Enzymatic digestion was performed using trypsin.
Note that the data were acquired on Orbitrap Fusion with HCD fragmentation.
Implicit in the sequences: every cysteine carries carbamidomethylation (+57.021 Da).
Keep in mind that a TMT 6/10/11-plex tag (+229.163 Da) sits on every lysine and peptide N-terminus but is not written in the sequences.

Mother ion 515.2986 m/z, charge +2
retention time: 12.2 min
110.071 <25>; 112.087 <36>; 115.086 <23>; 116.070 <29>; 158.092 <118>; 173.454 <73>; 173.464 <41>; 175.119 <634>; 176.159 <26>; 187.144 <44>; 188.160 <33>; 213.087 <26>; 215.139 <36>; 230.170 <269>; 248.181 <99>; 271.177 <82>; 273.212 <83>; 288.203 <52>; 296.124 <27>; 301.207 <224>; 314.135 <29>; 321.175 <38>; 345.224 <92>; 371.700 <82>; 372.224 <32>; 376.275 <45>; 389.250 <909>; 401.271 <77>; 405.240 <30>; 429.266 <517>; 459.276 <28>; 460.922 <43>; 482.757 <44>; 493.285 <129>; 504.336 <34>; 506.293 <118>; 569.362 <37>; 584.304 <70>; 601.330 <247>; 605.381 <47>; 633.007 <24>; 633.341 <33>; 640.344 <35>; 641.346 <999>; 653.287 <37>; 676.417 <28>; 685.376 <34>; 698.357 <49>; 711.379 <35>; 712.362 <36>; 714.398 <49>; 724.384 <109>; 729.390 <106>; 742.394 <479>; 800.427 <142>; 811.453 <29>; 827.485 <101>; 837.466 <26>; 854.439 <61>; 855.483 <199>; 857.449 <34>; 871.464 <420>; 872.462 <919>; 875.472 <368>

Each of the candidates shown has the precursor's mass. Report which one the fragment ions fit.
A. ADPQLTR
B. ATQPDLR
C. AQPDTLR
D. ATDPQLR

Final answer: C, AQPDTLR.

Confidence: very high, 99%
Peaks accounted for: immonium R-NH3 = 112.087, y1-NH3+ = 158.092, y1+ = 175.119, int TL-CO = 187.144, int PD = 213.087, int TL = 215.139, cleaved tag = 230.170, y2-NH3+ = 271.177, a1+ = 273.212, y2+ = 288.203, int PDT-H2O = 296.124, b1+ = 301.207, int PDT = 314.135, y3-NH3+ = 372.224, y3+ = 389.250, a2+ = 401.271, b2+ = 429.266, precursor-H2O++ = 506.293, y5-NH3+ = 584.304, y5+ = 601.330, b4+ = 641.346, y6-H2O+ = 711.379, y6-NH3+ = 712.362, a5+ = 714.398, b5-H2O+ = 724.384, y6+ = 729.390, b5+ = 742.394, a6+ = 827.485, b6-H2O+ = 837.466, b6+ = 855.483